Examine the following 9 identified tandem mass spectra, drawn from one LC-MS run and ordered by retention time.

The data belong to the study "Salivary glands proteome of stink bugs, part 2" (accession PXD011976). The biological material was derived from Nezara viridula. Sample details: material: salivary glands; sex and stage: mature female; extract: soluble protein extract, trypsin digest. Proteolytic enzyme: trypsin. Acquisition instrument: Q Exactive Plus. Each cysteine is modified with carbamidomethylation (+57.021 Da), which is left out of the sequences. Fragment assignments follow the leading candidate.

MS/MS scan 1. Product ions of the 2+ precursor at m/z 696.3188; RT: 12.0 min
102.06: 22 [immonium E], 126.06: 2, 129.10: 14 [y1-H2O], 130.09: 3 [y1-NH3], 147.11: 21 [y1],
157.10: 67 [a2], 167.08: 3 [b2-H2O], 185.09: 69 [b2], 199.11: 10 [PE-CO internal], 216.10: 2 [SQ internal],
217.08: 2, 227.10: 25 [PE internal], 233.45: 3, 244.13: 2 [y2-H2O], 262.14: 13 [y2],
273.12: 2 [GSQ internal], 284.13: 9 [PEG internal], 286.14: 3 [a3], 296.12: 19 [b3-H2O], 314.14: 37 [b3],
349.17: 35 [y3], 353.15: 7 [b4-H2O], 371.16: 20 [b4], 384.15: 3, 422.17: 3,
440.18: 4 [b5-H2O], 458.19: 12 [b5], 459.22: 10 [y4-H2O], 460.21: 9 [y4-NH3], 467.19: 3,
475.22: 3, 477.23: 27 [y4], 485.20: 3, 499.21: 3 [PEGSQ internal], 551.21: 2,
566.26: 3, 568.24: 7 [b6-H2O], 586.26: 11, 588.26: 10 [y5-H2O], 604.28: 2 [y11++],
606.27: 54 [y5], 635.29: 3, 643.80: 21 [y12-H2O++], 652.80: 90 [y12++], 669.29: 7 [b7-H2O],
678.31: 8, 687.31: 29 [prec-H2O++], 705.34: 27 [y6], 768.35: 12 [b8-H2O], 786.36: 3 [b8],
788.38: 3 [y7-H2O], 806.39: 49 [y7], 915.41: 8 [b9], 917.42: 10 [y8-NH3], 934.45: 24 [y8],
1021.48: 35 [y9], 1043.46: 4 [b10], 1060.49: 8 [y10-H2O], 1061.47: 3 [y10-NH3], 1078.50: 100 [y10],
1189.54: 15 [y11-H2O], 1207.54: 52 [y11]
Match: SPEGSQTVEQSDK
Chance of being right: 0.99
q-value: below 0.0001
Protein: Hyaluronan/mRNA-binding protein domain-containing protein (NEZAVI_LOCUS10050, A0A9P0HFK3)
Precursor neutral mass: 1390.623 Da

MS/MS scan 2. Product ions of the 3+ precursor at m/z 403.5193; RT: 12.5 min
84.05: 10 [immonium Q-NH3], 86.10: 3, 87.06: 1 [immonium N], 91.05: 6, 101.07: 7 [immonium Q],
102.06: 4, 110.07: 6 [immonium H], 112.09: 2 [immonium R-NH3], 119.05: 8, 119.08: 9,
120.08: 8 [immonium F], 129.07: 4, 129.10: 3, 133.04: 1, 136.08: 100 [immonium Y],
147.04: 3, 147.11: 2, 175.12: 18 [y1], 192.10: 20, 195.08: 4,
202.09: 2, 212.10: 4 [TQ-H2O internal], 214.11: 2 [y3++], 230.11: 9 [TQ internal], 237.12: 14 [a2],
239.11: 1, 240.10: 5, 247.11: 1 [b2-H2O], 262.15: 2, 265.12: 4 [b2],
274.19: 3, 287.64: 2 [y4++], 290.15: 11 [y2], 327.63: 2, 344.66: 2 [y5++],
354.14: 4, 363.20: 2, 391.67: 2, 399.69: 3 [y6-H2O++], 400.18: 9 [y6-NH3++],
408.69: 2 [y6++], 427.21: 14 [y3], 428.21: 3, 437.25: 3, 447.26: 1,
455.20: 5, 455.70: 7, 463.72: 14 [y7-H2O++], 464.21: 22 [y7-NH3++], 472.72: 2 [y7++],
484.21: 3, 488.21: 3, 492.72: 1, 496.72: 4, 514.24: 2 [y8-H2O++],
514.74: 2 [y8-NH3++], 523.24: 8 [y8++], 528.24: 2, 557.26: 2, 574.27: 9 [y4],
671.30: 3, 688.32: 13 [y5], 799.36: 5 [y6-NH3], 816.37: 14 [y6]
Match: YTQQNFHDR
Chance of being right: 0.99
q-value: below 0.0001
Protein: Nucleolar GTP-binding protein 1 (NEZAVI_LOCUS12353, A0A9P0HLA3)
Precursor neutral mass: 1207.536 Da

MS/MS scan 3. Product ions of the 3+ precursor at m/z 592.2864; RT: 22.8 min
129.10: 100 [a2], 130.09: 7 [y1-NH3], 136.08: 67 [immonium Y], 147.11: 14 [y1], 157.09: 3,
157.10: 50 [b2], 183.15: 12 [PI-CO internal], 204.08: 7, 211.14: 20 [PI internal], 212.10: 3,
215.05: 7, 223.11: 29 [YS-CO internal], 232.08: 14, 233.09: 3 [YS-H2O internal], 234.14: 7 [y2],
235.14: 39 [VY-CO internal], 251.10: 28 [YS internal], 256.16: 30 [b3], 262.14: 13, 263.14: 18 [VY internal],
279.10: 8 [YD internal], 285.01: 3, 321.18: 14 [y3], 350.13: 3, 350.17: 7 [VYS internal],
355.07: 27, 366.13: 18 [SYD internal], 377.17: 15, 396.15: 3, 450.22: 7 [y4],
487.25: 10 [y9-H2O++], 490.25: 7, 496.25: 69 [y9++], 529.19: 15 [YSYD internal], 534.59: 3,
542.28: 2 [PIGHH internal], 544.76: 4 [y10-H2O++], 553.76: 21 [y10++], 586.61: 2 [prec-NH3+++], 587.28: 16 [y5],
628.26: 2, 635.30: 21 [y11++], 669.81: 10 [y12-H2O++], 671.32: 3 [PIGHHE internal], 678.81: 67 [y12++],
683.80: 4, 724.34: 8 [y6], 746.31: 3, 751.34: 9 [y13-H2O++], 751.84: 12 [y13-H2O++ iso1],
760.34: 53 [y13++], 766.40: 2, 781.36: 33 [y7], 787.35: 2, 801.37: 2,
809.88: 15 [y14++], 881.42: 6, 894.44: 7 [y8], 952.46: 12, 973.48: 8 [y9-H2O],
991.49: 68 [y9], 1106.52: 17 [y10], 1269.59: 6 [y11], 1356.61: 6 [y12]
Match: GVVYSYDPIGHHESSK
Chance of being right: 0.99
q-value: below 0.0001
Protein: Proteasome subunit beta (NEZAVI_LOCUS2641, A0A9P0E817)
Precursor neutral mass: 1773.837 Da

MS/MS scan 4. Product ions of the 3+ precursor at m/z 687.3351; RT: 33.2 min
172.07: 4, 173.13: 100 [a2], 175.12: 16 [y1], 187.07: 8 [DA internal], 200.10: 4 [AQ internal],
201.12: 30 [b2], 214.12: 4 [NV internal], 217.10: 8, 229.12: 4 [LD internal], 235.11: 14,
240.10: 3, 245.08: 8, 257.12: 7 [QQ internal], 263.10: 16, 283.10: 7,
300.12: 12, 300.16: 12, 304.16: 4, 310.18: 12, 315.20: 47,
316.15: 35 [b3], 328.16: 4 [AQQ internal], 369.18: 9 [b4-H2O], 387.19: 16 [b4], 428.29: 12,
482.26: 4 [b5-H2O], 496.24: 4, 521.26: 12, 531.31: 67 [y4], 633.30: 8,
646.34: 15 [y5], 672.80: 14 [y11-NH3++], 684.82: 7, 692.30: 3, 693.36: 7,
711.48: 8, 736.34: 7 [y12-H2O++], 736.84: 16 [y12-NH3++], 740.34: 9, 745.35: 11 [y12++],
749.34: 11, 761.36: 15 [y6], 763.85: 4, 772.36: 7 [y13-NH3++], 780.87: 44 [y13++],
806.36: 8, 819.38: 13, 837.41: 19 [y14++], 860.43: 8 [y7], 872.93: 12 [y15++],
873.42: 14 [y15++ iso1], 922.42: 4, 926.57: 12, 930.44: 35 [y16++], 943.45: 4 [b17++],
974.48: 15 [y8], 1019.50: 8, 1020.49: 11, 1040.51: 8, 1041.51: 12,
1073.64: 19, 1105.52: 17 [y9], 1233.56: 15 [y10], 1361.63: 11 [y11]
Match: SLDALAQQQMNVDDPMKR
Chance of being right: 0.99
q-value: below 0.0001
Protein: Moesin/ezrin/radixin homolog 1 (NEZAVI_LOCUS4608, A0A9P0H1N5)
Precursor neutral mass: 2058.983 Da

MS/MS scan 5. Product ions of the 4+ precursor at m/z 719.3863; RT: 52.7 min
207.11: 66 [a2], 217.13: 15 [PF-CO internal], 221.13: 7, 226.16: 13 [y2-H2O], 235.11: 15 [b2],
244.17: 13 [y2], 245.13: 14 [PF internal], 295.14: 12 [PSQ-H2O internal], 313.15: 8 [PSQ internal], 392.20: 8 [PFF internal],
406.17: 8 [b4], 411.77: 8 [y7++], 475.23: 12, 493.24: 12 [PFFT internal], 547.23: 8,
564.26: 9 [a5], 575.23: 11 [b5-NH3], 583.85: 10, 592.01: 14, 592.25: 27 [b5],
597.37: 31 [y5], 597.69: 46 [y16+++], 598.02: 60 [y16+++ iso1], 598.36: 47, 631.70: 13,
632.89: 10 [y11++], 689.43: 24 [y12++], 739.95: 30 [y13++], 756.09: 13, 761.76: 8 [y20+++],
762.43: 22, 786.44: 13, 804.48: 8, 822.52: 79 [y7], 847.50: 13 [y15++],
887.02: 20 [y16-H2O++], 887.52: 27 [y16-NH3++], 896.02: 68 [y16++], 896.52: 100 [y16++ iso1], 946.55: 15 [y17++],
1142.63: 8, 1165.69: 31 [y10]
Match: SFGNWPFFTPSQTLVTEIPKPQKPK
Chance of being right: 0.99
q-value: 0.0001
Protein: Uncharacterized protein (NEZAVI_LOCUS11039, A0A9P0MP64)
Precursor neutral mass: 2873.516 Da

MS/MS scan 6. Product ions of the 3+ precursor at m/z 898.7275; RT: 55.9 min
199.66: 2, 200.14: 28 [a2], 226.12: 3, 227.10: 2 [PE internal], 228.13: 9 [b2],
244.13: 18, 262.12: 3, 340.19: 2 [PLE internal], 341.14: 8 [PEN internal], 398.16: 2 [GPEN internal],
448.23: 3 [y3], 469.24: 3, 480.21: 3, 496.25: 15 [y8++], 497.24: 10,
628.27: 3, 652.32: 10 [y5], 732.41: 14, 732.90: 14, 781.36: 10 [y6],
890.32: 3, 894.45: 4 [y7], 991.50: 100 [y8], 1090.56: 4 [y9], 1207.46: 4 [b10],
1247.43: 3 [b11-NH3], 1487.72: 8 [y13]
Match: NITTDDDDWMGPENVPLEGFSWR
Chance of being right: 0.90
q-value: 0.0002
Protein: GB1/RHD3-type G domain-containing protein (NEZAVI_LOCUS4871, A0A9P0H4D0)
Precursor neutral mass: 2693.161 Da

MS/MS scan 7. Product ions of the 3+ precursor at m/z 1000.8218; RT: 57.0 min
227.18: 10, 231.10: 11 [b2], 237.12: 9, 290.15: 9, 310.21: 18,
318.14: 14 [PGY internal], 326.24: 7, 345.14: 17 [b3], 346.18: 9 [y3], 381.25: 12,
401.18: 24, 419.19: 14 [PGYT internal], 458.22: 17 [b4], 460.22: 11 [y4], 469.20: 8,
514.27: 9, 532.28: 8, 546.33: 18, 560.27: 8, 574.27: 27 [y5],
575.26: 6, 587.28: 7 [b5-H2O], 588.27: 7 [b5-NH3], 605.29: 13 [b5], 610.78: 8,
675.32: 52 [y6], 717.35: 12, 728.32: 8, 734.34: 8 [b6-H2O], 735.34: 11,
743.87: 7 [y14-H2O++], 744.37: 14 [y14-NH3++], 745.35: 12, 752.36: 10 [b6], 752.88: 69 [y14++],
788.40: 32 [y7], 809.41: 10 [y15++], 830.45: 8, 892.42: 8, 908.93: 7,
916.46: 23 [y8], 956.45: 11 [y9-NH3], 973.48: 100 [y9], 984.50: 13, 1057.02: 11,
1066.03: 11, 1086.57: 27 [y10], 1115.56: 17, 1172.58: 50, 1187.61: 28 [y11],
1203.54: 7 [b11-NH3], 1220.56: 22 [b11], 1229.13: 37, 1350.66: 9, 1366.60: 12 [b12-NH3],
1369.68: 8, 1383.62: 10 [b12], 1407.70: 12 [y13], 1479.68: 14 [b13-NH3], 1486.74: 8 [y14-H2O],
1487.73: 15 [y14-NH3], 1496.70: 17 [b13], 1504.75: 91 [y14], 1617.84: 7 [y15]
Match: TENLFFGPENAYLPGYTLGQLTNNGNR
Chance of being right: 0.99
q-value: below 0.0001
Protein: Uncharacterized protein (NEZAVI_LOCUS3164, A0A9P0E7K1)
Precursor neutral mass: 2999.444 Da

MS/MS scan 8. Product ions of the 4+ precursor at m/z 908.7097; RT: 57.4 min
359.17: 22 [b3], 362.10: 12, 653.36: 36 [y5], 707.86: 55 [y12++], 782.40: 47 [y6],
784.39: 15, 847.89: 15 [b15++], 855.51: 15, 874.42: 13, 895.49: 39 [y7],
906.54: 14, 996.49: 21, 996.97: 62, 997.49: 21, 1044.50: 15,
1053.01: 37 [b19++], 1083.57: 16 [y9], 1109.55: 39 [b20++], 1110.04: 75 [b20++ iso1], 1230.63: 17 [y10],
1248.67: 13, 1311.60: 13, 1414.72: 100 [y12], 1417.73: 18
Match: NPFPPQYAGISEQHQPAELIPSFSTIEYTITR
Chance of being right: 0.90
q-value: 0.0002
Protein: Protein transport protein SEC23 (NEZAVI_LOCUS3191, A0A9P0E633)
Precursor neutral mass: 3630.810 Da

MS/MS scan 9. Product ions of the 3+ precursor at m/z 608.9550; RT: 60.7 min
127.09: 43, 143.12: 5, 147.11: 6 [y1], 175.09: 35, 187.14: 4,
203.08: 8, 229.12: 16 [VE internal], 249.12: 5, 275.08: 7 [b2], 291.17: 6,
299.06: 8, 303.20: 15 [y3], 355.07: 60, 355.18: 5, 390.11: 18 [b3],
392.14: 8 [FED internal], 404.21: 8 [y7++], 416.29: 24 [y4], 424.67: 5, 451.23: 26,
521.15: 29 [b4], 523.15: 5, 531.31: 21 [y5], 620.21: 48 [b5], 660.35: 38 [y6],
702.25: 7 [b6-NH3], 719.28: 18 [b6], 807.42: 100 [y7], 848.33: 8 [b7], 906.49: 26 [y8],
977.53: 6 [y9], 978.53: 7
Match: NCDMVVEAVFEDLGVK
Chance of being right: 0.99
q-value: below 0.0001
Protein: Trifunctional enzyme subunit alpha, mitochondrial (NEZAVI_LOCUS6048, A0A9P0H5L4)
Precursor neutral mass: 1823.843 Da